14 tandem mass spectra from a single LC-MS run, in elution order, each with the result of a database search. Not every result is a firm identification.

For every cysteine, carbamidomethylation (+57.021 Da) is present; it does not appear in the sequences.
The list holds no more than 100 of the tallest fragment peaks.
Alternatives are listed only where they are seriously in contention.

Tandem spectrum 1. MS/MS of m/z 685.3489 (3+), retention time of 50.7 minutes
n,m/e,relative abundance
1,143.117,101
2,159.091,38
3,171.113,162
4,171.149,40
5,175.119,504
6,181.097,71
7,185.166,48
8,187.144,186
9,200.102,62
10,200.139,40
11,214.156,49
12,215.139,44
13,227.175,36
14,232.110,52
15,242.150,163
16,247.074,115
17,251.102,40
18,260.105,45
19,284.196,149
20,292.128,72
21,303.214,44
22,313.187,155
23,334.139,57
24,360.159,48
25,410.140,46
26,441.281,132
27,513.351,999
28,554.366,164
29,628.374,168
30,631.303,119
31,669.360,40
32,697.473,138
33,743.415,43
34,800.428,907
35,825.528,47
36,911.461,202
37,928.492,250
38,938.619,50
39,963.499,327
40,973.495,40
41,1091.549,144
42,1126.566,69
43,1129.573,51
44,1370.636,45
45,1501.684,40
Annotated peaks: {"y1": 175.119, "y2": 303.214, "y4": 513.351, "y5": 628.374, "y6": 743.415, "y8": 928.492, "y9": 1091.549, "b2": 200.139, "b4": 441.281, "b5": 554.366, "b7": 800.428, "b8": 963.499, "b9": 1126.566, "y8-17": 911.461, "AQ internal": 200.102, "QI-28 internal": 214.156, "II internal": 227.175, "QI internal": 242.150, "MD internal": 247.074, "YQ internal": 292.128, "AQI internal": 313.187, "IMD internal": 360.159, "MDY internal": 410.140}
Rank 1: KAQIIMDYYQGDDPLKR
ID confidence: 99%
Chemical formula: C91H144N24O28S; Intensity explained: 75%; Measured neutral mass: 2053.025 Da; Order not fixed by the main ion series: K1-A2, Q3-I4, M6-D7, Q10-G11, P14-L15

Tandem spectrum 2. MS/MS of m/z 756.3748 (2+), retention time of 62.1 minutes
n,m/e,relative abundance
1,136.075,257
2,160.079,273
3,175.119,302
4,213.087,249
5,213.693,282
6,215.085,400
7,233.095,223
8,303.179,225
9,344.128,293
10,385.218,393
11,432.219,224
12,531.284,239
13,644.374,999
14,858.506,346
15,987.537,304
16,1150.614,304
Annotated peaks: {"y1": 175.119, "y2": 303.179, "y3": 432.219, "y4": 531.284, "y5": 644.374, "y7": 858.506, "y8": 987.537, "y9": 1150.614, "b2": 233.095, "b2-18": 215.085, "b3-18": 344.128, "Imm-Y": 136.075}
Rank 1: MTEYETILVEQR
ID confidence: 99%
Chemical formula: C65H106N16O23S; Intensity explained: 77%; Measured neutral mass: 1510.735 Da; Order not fixed by the main ion series: M1-T2, T6-I7

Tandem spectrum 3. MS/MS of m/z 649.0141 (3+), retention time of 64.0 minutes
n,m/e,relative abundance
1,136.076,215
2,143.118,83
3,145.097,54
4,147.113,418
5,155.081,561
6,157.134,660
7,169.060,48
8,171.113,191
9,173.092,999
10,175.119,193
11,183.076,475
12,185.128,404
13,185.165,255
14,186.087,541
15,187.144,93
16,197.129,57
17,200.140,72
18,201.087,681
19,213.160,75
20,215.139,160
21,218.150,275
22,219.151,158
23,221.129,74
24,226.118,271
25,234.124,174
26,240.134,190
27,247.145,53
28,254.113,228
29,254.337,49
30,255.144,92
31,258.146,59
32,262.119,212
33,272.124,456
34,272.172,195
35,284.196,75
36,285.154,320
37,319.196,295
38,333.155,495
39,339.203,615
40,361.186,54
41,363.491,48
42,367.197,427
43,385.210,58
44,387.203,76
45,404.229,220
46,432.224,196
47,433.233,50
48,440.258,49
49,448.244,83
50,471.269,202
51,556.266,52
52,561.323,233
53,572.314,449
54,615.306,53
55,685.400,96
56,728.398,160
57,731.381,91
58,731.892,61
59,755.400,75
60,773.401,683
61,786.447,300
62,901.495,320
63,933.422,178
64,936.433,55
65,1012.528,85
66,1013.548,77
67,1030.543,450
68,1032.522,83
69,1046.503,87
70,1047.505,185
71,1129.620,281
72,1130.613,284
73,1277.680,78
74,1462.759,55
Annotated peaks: {"y1": 147.113, "y2": 218.150, "y3": 319.196, "y4": 448.244, "y5": 561.323, "y7": 773.401, "y7^2": 387.203, "y8": 901.495, "y9": 1030.543, "y10": 1129.620, "y13^2": 731.381, "b2": 201.087, "b3": 272.124, "b4": 385.210, "y2-18": 200.140, "y7-18": 755.400, "y9-18": 1012.528, "b2-18": 183.076, "b3-18": 254.113, "b4-18": 367.197, "a2": 173.092, "VA-28 internal": 143.118, "AL-28 internal": 157.134, "VA internal": 171.113, "AL internal": 185.128, "LV-28 internal": 185.165, "AN internal": 186.087, "LV internal": 213.160, "FV-28 internal": 219.151, "NF-28 internal": 234.124, "EK-18 internal": 240.134, "FV internal": 247.145, "EK internal": 258.146, "NF internal": 262.119, "ALV internal": 284.196, "VAN internal": 285.154, "ANF internal": 333.155, "NFV internal": 361.186, "VANF internal": 432.224}
Rank 1: EAALVANFVEKPDLETAK
ID confidence: 99%
Chemical formula: C87H141N21O29; Intensity explained: 67%; Measured neutral mass: 1944.020 Da; Order not fixed by the main ion series: E1-A2, A6-F8, P12-D13
Probable second peptide in the scan: FACRPEATLLTLTAQPR (3+, m/z 649.01): y1 175.119, y2 272.172, y4 471.269, y5 572.314, y6 685.400, y7 786.447, b8 933.422, b9 1046.503

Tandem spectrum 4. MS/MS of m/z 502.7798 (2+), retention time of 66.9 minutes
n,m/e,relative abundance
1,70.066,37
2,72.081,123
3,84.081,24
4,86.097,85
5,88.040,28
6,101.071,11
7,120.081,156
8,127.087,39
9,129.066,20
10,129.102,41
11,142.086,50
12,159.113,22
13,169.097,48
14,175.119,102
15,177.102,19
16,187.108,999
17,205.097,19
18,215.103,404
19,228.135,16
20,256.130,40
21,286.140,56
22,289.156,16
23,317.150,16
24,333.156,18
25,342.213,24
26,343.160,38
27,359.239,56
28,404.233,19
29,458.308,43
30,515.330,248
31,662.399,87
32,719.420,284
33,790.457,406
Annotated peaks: {"y1": 175.119, "y3": 359.239, "y4": 458.308, "y5": 515.330, "y6": 662.399, "y7": 719.420, "y8": 790.457, "b2": 215.103, "b3": 286.140, "b4": 343.160, "y3-17": 342.213, "a1": 88.040, "a2": 187.108, "AG-28 internal": 101.071, "AG internal": 129.066, "GF-28 internal": 177.102, "GF internal": 205.097, "VAG internal": 228.135, "AGFG internal": 333.156, "Imm-V": 72.081, "Imm-L/I": 86.097, "Imm-F": 120.081}
Rank 1: DVAGFGVALR
ID confidence: 99%
Chemical formula: C45H73N13O13; Intensity explained: 90%; Measured neutral mass: 1003.545 Da; Order not fixed by the main ion series: D1-V2, A8-L9

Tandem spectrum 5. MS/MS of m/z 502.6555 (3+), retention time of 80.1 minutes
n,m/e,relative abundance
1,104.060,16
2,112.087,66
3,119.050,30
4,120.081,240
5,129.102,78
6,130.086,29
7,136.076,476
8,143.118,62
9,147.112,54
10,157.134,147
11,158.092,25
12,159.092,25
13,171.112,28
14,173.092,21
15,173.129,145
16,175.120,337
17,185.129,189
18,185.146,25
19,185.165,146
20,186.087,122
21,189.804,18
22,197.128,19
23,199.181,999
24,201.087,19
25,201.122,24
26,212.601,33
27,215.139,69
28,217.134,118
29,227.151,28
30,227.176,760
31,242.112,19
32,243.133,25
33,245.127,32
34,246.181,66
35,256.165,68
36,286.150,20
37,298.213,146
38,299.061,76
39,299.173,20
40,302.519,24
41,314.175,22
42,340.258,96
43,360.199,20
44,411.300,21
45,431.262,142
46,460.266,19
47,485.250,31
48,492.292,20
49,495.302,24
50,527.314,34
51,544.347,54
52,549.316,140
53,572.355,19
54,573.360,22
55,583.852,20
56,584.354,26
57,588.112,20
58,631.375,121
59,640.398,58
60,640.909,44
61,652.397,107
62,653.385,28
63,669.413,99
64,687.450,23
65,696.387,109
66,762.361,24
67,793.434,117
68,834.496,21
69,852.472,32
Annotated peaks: {"y1": 175.120, "y4": 572.355, "y5": 669.413, "y9^2": 527.314, "y10^2": 583.852, "y11^2": 640.398, "b2": 227.176, "b3": 340.258, "y1-17": 158.092, "y5-17": 652.397, "y7-17": 852.472, "a2": 199.181, "LA-28 internal": 157.134, "AE-28 internal": 173.092, "LA internal": 185.129, "AE internal": 201.087, "ALA internal": 256.165, "ILA internal": 298.213, "PQLR internal": 495.302, "Imm-R-17": 112.087, "y10^2 iso1": 584.354}
Rank 1: LLILALAEPQLRR
ID confidence: 99%
Chemical formula: C69H124N20O17; Intensity explained: 52%; Measured neutral mass: 1504.945 Da; Order not fixed by the main ion series: A5-E8, Q10-R12

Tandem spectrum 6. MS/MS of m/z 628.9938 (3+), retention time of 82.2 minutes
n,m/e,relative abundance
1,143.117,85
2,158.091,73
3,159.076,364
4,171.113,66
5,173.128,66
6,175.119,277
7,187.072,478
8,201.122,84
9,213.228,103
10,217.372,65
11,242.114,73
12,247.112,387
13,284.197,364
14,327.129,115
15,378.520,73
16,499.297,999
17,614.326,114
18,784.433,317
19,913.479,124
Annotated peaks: {"y1": 175.119, "y5": 499.297, "y6": 614.326, "y8": 784.433, "y9": 913.479, "b2": 187.072, "y1-17": 158.091, "b4-18": 327.129, "a2": 159.076, "GI-28 internal": 143.117, "GI internal": 171.113, "VT-28 internal": 173.128, "VT internal": 201.122}
Rank 1: DAASVGVTASLEGIDPAGVR
ID confidence: 90%
Chemical formula: C79H133N23O30; Intensity explained: 75%; Measured neutral mass: 1883.960 Da; Order not fixed by the main ion series: D1-A2, A3-L11, G13-I14, P16-V19

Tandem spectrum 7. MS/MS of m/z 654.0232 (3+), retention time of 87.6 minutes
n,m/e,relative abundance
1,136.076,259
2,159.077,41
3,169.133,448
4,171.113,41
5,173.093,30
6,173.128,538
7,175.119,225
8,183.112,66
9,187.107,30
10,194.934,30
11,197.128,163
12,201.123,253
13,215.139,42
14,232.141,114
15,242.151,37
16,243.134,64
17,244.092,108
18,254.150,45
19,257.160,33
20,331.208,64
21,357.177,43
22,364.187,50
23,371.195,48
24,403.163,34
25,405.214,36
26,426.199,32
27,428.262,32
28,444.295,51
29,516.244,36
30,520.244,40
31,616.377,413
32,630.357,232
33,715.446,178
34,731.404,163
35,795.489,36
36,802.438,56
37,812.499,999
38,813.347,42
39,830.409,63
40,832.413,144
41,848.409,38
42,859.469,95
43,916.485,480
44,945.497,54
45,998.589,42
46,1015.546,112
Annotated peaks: {"y1": 175.119, "y2": 232.141, "y3": 331.208, "y4": 444.295, "y6": 630.357, "y7": 731.404, "y8": 802.438, "y9": 859.469, "y10": 916.485, "y11": 1015.546, "b2": 243.134, "b3": 371.195, "b8": 832.413, "b9": 945.497, "b4-18": 516.244, "a2": 215.139, "AGL internal": 242.151, "YAGL internal": 405.214, "Imm-Y": 136.076}
Rank 1: LEQYAGLGLVGGATGELVGR
ID confidence: 99%
Chemical formula: C86H142N24O28; Intensity explained: 37%; Measured neutral mass: 1959.048 Da; Order not fixed by the main ion series: L1-E2, Y4-G8, G15-E16
Probable second peptide in the scan: TVYLQDGALSVPVGATLVR (3+, m/z 653.70): b2 201.123, b3 364.187, y6 616.377, y7 715.446, y8 812.499, b8 848.409

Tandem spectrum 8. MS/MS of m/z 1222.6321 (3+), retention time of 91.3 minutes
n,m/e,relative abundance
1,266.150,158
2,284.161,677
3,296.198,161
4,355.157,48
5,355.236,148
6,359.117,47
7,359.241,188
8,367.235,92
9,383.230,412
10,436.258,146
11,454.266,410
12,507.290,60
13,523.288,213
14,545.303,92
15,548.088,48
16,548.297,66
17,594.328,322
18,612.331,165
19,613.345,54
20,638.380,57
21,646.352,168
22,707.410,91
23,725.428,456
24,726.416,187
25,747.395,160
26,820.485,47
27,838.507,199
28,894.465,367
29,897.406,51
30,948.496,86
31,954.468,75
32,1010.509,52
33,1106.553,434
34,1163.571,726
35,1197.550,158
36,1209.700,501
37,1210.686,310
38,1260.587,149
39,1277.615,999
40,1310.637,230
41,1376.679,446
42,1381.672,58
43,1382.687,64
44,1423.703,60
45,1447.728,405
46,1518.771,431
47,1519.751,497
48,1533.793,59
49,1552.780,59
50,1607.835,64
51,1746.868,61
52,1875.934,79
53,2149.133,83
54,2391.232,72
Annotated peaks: {"y3": 359.241, "y5": 545.303, "y6": 646.352, "y7": 747.395, "y8": 894.465, "y10": 1106.553, "y11": 1163.571, "y12": 1277.615, "y13": 1376.679, "y14": 1447.728, "y15": 1518.771, "b3": 284.161, "b4": 383.230, "b5": 454.266, "b7": 612.331, "b8": 725.428, "b9": 838.507, "b13": 1209.700, "y12-17": 1260.587, "b3-18": 266.150, "b5-18": 436.258, "b6-18": 523.288, "b7-18": 594.328, "b8-18": 707.410, "b9-18": 820.485, "b31-17^2": 1552.780, "a4": 355.236, "PVV internal": 296.198, "PVVA internal": 367.235}
Rank 1: SPVVASALIGASRPEQLDENIAAVNGPDFTTGELAR
ID confidence: 99%
Chemical formula: C158H257N45O55; Intensity explained: 77%; Measured neutral mass: 3664.874 Da; Order not fixed by the main ion series: S1-V3, S6-A7, G10-R13, P14-I21, P27-D28, G32-E33, L34-R36

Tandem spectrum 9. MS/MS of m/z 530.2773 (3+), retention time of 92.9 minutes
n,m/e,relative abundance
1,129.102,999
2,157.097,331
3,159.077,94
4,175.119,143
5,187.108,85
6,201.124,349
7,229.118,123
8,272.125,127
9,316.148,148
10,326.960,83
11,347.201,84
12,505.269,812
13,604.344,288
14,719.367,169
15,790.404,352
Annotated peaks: {"y1": 175.119, "y3": 347.201, "y5": 505.269, "y6": 604.344, "y7": 719.367, "y8": 790.404, "b2": 157.097, "b3": 272.125, "a2": 129.102, "GT internal": 159.077, "IS internal": 201.124, "DI internal": 229.118, "DIS internal": 316.148}
Rank 1: GVDISDLVADVGTTAR
ID confidence: 99%
Chemical formula: C66H113N19O26; Intensity explained: 96%; Measured neutral mass: 1587.810 Da; Order not fixed by the main ion series: G1-V2, I4-V8, G12-T13, T14-A15

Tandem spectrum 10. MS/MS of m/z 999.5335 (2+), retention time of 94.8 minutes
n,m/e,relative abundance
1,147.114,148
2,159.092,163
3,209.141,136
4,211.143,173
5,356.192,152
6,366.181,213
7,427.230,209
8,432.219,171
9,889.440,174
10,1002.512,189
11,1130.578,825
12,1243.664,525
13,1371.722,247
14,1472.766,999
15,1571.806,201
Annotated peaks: {"y4": 432.219, "y8": 889.440, "y9": 1002.512, "y11": 1130.578, "y12": 1243.664, "y14": 1371.722, "y15": 1472.766, "b5": 356.192, "b6": 427.230}
Rank 1: GAGVAAVTGALGALTLQDAEGR
ID confidence: 90%
Chemical formula: C84H144N26O30; Intensity explained: 77%; Measured neutral mass: 1997.052 Da; Order not fixed by the main ion series: G1-A5, G9-A10, G12-A13, T15-D18, A19-R22

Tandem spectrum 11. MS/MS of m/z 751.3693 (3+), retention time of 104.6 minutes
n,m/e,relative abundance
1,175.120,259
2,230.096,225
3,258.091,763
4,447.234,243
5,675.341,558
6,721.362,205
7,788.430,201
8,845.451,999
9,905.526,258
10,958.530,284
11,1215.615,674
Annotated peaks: {"y1": 175.120, "y5": 447.234, "y7": 675.341, "y8": 788.430, "y9": 845.451, "y10": 958.530, "y12": 1215.615, "b6": 721.362, "PC-28 internal": 230.096, "PC internal": 258.091}
Rank 1: IM(ox)EFALAGGMPCIGILDSGGAR
ID confidence: 45%
Alternative assignments: IM(ox)EFAIAGGMPCIGILDSGGAR (45%)
Measured neutral mass: 2251.086 Da

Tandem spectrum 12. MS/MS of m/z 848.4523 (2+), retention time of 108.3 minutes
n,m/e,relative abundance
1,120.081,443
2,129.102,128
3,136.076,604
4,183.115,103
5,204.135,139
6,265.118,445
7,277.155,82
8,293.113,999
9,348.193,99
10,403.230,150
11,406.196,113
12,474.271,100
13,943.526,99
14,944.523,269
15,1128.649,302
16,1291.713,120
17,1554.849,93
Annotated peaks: {"y2": 204.135, "y4": 403.230, "y5": 474.271, "y9": 943.526, "b2": 293.113, "b3": 406.196, "y1-18": 129.102, "a2": 265.118, "IY internal": 277.155, "IYA internal": 348.193, "Imm-Y": 136.076}
Rank 1: YEIYAIINELAAQGK
ID confidence: 90%
Chemical formula: C78H122N18O24; Intensity explained: 69%; Measured neutral mass: 1694.890 Da; Order not fixed by the main ion series: Y1-E2, Y4-I6, I7-L10, A12-Q13, G14-K15

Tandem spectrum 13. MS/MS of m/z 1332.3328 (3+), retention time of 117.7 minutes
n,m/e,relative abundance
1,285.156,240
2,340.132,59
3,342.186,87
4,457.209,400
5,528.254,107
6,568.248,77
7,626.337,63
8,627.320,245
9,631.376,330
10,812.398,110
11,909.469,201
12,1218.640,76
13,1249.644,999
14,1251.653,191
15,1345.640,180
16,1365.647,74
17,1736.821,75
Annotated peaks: {"y5": 631.376, "y7": 909.469, "y10": 1249.644, "b3": 285.156, "b6": 626.337, "b8": 812.398, "PML internal": 342.186, "PMLD internal": 457.209, "PMLDAV internal": 627.320}
Rank 1: GVQPMLDAVVDYLPNPLDVGSIEAHDPKDYDTIIER
ID confidence: 60%
Measured neutral mass: 3993.977 Da

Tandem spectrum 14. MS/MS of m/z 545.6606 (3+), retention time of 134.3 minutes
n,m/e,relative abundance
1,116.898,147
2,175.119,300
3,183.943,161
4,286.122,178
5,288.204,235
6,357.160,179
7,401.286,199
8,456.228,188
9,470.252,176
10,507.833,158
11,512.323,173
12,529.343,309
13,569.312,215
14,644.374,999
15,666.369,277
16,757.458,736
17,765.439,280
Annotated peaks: {"y1": 175.119, "y2": 288.204, "y3": 401.286, "y4": 529.343, "y5": 644.374, "y6": 757.458, "b7": 666.369, "b8": 765.439, "y4-17": 512.323, "PGM internal": 286.122, "PGMA internal": 357.160, "PGMAV internal": 456.228, "PGMAVL internal": 569.312}
Rank 1: LPVPGMAVLLDQLLR
ID confidence: 80%
Alternative assignments: IPVPGMAVLLDQLLR (15%)
Measured neutral mass: 1633.960 Da

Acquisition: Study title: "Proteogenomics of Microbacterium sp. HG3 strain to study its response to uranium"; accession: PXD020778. organism=Microbacterium sp. Recorded for this sample: strain: HG3. Peptides were generated by digestion with trypsin. Acquisition was done on Q Exactive HF.